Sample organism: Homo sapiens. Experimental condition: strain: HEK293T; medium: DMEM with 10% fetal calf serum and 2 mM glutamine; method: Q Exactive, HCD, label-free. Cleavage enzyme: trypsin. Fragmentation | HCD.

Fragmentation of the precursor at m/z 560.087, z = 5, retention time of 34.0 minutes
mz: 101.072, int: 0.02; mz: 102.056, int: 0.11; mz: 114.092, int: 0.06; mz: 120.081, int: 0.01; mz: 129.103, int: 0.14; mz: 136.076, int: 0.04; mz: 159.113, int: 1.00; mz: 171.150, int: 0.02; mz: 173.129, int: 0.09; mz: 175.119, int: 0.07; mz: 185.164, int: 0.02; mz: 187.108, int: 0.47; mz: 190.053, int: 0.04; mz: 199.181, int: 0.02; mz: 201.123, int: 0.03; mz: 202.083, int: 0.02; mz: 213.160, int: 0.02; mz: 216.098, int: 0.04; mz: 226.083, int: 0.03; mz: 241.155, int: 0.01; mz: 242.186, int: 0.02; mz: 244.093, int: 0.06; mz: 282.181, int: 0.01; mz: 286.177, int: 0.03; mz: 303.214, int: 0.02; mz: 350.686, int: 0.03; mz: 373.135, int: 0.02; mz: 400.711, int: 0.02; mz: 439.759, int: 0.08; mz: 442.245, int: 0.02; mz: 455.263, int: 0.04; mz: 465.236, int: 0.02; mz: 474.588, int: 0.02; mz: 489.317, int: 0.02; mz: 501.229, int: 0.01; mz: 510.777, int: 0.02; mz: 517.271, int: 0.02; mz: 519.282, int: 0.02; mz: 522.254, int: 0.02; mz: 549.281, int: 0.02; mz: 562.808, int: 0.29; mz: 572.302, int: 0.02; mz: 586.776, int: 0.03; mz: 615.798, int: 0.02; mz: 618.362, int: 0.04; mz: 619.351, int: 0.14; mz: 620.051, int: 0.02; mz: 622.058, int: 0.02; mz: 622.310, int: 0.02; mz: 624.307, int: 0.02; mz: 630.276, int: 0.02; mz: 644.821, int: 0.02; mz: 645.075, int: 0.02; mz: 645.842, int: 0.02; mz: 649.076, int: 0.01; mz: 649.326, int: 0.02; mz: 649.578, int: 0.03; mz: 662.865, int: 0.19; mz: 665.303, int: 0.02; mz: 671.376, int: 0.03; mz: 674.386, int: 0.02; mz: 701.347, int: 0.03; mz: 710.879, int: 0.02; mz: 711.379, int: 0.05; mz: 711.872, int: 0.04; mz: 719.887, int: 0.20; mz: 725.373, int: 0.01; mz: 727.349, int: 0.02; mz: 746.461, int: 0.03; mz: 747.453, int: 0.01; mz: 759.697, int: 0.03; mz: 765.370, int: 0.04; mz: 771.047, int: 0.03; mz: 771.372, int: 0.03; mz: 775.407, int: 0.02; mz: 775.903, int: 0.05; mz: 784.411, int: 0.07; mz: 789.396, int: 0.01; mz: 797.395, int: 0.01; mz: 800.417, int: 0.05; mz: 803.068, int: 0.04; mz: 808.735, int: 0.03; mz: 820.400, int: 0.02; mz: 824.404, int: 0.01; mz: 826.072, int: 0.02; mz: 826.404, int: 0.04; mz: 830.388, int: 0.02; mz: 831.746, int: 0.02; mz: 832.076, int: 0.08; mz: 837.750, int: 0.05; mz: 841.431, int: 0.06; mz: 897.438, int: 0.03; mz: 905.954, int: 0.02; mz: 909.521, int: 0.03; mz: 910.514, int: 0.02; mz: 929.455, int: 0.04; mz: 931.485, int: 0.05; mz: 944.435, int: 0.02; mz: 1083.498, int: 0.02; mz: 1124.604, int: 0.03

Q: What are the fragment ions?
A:
175.119,y1 +R
303.214,y2 +K
489.317,y4 +SV
618.362,y5 +E
746.461,y6 +K
909.521,y7 +Y
455.263,y7++
1124.604,y9 +SQ
562.808,y9++
619.351,y10++ +I
662.865,y11++ +S
442.245,y11+++
719.887,y12++ +N
784.411,y13++ +E
841.431,y14++ +N
905.954,y15++ +E
771.047,y19+++
808.735,y20+++ +L
837.750,y21+++ +S
187.108,b2 +SV
286.177,b3 +V
832.076,b22+++
510.777,y8-NH3++
710.879,y12-H2O++
711.379,y12-NH3++
775.407,y13-H2O++
775.903,y13-NH3++
897.438,y15-NH3++
1083.498,y18-NH3++
549.281,b10-H2O++
159.113,a2
173.129,int. SL-CO
201.123,int. SL
202.083,int. NS
216.098,int. SQ
226.083,int. NE-H2O
242.186,int. LK
244.093,int. NE
373.135,int. NEE
501.229,int. KNEE
101.072,Q immonium
102.056,E immonium
136.076,Y immonium

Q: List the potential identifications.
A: SVVSLKNEEENENSISQYKESVKR
ID confidence: high, 99%
Could also be: nothing close

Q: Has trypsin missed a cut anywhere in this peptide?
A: 3, after K6, K19 and K23.

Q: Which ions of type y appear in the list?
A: y1, y2, y4, y5, y6, y7, y9, y10, y11, y12, y13, y14, y15, y19, y20 and y21.

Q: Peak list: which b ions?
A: b2, b3 and b22.